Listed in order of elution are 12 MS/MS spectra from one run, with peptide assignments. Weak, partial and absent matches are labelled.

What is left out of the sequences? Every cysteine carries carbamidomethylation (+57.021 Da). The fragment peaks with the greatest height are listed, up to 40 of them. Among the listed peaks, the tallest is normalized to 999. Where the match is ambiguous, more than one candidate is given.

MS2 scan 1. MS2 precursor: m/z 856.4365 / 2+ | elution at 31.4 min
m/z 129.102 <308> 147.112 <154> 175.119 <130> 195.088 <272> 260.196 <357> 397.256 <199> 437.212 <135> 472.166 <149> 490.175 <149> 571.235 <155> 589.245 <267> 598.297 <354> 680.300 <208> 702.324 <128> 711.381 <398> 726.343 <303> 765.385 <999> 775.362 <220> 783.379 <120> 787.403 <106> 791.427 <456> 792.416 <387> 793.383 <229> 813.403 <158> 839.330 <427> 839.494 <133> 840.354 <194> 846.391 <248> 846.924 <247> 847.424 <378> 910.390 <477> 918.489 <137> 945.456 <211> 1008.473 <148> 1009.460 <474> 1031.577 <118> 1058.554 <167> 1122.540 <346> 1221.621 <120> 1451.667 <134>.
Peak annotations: y1 +K (147.11), y2 +I (260.20), y8 (918.49), y9 +I (1031.58), y14^2+ (787.40), b2 +HG (195.09), b4 +LE (437.21), b6 +QD (680.30), b7 +I (793.38), b9 +SQ (1008.47), b13 (1451.67), b13^2+ (726.34), y1-18 (129.10), b7-18 (775.36), a7 (765.39), p-18^2+ (846.92), p-17^2+ (847.42)
ID: HGLEQDISQKEADIK at M+1 - 99%

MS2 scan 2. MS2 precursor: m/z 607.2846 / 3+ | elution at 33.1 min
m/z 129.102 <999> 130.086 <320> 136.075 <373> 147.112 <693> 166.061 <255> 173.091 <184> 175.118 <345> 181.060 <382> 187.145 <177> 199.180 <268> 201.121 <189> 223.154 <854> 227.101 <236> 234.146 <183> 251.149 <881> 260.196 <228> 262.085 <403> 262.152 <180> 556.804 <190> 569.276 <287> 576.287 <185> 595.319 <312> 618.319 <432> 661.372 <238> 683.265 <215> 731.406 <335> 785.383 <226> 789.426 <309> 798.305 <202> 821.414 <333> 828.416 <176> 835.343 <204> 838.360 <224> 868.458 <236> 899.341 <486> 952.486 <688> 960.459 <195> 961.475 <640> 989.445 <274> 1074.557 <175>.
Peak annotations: y1 +K (147.11), y5 (683.27), y6 +D (798.31), y7 +T (899.34), b5 (595.32), b7 +PE (821.41), y1-18 (129.10), y1-17 (130.09), y7-64 (835.34)
ID: KHSEIPEVTDEM[Oxidation]MEK at M+1 - 60%; KHSEIPEVTDEMM[Oxidation]EK at M+1 - 30%
Localization is not certain.

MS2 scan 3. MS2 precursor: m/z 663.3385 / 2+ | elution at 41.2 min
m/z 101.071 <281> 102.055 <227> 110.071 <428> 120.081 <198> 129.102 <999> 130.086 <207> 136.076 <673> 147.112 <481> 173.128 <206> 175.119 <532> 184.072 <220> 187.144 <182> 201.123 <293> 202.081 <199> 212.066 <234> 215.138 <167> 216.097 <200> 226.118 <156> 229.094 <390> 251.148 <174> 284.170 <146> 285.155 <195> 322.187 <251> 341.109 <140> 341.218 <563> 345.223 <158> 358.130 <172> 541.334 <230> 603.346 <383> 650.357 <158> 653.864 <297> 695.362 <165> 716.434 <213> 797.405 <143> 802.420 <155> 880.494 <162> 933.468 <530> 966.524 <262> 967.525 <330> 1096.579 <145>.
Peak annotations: y1 +K (147.11), y5 (603.35), y6 +I (716.43), y8 +SY (966.52), b2 +NN (229.09), b3 +E (358.13), y1-18 (129.10), y1-17 (130.09), b2-17 (212.07), b3-17 (341.11), imm. Q (101.07), imm. E (102.06), imm. Y (136.08), y8 isotope (967.53)
ID: NNESYISQLQK at M+2 - 99%

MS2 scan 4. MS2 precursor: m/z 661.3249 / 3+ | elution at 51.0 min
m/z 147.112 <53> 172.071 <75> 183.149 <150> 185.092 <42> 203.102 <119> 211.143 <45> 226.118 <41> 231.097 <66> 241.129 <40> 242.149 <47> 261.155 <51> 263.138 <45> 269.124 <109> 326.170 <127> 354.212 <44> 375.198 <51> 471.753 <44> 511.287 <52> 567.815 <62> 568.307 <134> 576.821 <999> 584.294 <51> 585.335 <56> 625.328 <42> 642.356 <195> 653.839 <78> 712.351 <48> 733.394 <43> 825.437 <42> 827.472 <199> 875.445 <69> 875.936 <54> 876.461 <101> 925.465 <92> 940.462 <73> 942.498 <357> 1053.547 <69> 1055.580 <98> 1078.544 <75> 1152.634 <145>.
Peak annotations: y1 +K (147.11), y6 (712.35), y7 +L (825.44), y8 +D (940.46), y9 +I (1053.55), y16^2+ (875.45), b2 +TE (231.10), a2 (203.10), PS internal (185.09)
ID: TEPSGQNNVIDLGHNAWK at M+2 - 80%

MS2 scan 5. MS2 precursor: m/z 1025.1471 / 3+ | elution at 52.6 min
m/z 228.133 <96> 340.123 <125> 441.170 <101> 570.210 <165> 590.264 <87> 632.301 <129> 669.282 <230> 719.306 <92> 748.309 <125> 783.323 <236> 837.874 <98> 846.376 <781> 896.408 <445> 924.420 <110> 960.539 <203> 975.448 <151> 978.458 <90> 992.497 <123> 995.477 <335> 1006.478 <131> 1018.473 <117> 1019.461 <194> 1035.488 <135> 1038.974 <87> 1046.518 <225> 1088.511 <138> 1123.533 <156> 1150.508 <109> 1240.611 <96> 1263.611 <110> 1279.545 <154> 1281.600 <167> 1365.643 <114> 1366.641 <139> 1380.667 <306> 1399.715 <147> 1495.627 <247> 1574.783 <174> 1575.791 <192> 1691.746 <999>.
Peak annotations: y4 (590.26), y5 +E (719.31), y8 +STK (1035.49), y9 +D (1150.51), y10 +E (1279.55), y12 +SE (1495.63), y12^2+ (748.31), y14 +PV (1691.75), y14^2+ (846.38), y16^2+ +GV (924.42), y18^2+ +QT (1038.97), y19^2+ +V (1088.51), y24^2+ (1366.64), b3 +SDH (340.12), b4 +T (441.17), b5 +E (570.21), b6 +V (669.28), b7 +N (783.32), b8 +I (896.41), b9 +V (995.48), b10 +Q (1123.53), b12 +TG (1281.60), b13 +V (1380.67), b9-17 (978.46), b12-18^2+ (632.30), p-18^3+ (1018.47), NI internal (228.13)
ID: SDHTEVNIVQTGVPVSEEDSTKENWDR at M+2 - 99%

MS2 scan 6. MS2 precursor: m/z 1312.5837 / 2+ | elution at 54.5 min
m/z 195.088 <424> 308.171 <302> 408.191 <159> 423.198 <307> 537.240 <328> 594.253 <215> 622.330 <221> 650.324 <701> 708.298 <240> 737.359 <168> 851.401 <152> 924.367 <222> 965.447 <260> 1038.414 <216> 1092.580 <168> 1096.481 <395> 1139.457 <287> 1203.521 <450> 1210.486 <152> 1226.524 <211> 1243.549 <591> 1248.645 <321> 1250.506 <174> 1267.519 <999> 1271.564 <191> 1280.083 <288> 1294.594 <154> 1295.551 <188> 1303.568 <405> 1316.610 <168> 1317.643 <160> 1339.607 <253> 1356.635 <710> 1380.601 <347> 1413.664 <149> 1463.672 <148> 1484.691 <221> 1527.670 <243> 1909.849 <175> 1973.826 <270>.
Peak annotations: y3 +M[Oxidation]NK (408.19), y5 +GE (594.25), y6 +N (708.30), y8 +SE (924.37), y9 +N (1038.41), y10 +T (1139.46), y11 +A (1210.49), y12 +G (1267.52), y13 +I (1380.60), y14 +F (1527.67), y18 (1973.83), b2 +GH (195.09), b3 +L (308.17), b4 +D (423.20), b5 +N (537.24), b6 +I (650.32), b7 +S (737.36), b8 +N (851.40), b9 +N (965.45), b10 +M (1096.48), b11 +F (1243.55), b12 +I (1356.64), b13 +G (1413.66), b14 +A (1484.69), y12-64 (1203.52), y13-64 (1316.61), y14-64 (1463.67), b11-17 (1226.52), b12-17 (1339.61), a6 (622.33), p-64^2+ (1280.08), p-17^2+ (1303.57)
ID: GHLDNISNNMFIGATNSENGEM[Oxidation]NK at M+1 - 99%

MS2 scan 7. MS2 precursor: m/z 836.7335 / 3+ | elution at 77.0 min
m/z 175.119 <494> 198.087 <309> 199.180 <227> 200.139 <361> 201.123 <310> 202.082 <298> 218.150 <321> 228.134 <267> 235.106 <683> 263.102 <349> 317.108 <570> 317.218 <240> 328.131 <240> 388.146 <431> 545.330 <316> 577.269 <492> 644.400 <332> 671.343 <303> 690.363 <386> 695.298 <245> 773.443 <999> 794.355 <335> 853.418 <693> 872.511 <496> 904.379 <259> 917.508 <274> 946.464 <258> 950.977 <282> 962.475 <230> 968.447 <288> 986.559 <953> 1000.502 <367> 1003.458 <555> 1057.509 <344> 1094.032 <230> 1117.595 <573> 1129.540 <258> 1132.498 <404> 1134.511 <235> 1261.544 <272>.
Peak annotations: y2 +AK (218.15), y3 +V (317.22), y5 +DL (545.33), y6 +V (644.40), y7 +E (773.44), y8 +V (872.51), y9 +N (986.56), y10 +M (1117.60), b2 +SN (202.08), b3 +D (317.11), b4 +A (388.15), b8 (904.38), b9 +V (1003.46), b10 +E (1132.50), b11 +E (1261.54), b12^2+ +Q (695.30), y2-18 (200.14), y2-17 (201.12)
ID: SNDAIDKCVEEQMNVEVDLVAK at M+2 - 98%

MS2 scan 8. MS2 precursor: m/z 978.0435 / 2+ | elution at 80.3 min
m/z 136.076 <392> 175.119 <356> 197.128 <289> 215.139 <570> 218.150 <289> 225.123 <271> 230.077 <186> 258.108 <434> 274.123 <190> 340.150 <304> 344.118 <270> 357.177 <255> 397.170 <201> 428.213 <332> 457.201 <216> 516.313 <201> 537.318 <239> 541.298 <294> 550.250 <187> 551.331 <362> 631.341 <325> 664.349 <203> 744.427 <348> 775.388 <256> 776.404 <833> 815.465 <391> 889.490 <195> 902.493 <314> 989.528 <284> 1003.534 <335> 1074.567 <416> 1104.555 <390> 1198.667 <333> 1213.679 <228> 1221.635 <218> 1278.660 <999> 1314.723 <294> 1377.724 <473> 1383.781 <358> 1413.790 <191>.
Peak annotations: y2 +AK (218.15), y9 (1003.53), y11 +PL (1213.68), y12 +T (1314.72), y13 +V (1413.79), b3 +DAA (258.11), b4 +V (357.18), b5 +A (428.21), b6 +L (541.30)
ID: DAAVALVTPLRDGMNLVAK at M+1 - 90%

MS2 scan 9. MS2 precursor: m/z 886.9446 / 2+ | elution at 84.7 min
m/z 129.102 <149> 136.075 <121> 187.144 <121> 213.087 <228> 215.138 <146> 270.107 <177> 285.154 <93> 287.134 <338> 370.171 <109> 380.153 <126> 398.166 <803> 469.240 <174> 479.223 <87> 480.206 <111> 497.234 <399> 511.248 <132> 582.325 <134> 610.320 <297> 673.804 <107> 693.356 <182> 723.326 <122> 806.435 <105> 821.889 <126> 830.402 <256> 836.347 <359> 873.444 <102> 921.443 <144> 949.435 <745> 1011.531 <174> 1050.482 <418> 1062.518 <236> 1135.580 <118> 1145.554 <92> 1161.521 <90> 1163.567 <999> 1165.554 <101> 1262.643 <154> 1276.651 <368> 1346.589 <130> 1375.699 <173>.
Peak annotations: y10 (1062.52), y11 +T (1163.57), y12 +V (1262.64), y16^2+ (830.40), b5 (511.25), b6 +V (610.32), y1-18 (129.10), y11-18 (1145.55), y16-17^2+ (821.89), b7-18 (693.36), a6 (582.33), NPAD internal (398.17), imm. Y (136.08)
ID: INPADVTYVEAHGTGTK - 90%

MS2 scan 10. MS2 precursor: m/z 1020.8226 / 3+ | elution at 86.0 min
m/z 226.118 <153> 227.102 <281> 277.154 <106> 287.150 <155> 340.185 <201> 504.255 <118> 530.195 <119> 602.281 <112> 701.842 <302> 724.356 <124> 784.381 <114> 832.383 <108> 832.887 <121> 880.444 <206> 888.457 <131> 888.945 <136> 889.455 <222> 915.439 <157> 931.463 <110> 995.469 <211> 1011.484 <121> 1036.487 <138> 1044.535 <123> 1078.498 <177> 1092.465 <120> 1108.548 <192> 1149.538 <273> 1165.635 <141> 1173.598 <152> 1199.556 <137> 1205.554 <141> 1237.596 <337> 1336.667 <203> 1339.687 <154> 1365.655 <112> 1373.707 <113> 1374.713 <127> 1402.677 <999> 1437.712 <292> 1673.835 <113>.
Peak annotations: y4 (504.26), y7 +TFY (915.44), y8 +Y (1078.50), y9 +A (1149.54), y12 +PGV (1402.68), y12^2+ (701.84), y15 +TGL (1673.84), b9-18 (1092.47), b10-18 (1205.55), a2 (287.15)
ID: QWYSLEDTSLYTGLPGVAYTFYHYGK at M+1 - 60%

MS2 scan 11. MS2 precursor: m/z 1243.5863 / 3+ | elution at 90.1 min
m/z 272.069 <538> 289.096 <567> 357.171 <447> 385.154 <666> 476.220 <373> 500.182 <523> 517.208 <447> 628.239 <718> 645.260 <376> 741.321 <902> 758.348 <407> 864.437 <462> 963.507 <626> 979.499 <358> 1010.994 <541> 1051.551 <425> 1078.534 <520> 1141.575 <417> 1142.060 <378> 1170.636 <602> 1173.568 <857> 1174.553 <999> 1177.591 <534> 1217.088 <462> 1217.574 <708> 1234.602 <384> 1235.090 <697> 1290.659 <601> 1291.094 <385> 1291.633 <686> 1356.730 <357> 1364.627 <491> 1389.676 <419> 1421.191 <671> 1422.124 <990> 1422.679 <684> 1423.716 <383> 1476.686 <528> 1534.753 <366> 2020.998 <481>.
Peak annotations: y3 +WDR (476.22), y6 +LM[Oxidation]K (864.44), y7 +V (963.51), y8 +D (1078.53), y9 +V (1177.59), y16 (2021.00), y16^2+ (1010.99), y19^2+ +PNN (1173.57), y20^2+ +S (1217.09), y24^2+ (1421.19), b2 +QC (289.10), b4 +ID (517.21), b5 +Q (645.26), b6 +I (758.35), y25-17^2+ (1476.69), b2-17 (272.07), b3-17 (385.15), b4-17 (500.18), b5-17 (628.24), b6-17 (741.32)
ID: QCIDQIQGGFFSPNNPNEFQDIVDVLM[Oxidation]KWDR at M+2 - 85%

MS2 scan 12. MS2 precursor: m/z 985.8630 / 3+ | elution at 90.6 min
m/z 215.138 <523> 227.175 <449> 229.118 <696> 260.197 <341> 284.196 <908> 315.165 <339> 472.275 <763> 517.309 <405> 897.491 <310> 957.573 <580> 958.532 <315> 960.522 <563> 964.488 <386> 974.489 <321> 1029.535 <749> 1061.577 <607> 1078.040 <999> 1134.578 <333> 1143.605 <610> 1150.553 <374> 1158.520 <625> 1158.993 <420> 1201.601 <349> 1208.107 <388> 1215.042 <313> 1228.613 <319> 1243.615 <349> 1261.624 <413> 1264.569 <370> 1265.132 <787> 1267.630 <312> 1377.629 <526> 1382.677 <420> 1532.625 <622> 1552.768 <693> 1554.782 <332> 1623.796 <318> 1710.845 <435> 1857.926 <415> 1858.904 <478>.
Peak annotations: y2 +IK (260.20), y4 +PD (472.28), y10 (1267.63), y11 +D (1382.68), y13 +GL (1552.77), y14 +A (1623.80), y15 +S (1710.85), y16 +F (1857.93), y18^2+ +TV (1029.54), y19^2+ +P (1078.04), y20^2+ +L (1134.58), y22^2+ +ST (1228.61), b3 +GII (284.20)
ID: GIILTSTLPTVFSAGLDIMEMYKPDIK at M+2 - 99%

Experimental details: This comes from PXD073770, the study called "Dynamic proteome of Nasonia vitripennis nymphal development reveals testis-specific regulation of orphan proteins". Source species: Nasonia vitripennis. The digesting enzyme was trypsin. Mass spectrometer: Q Exactive HF.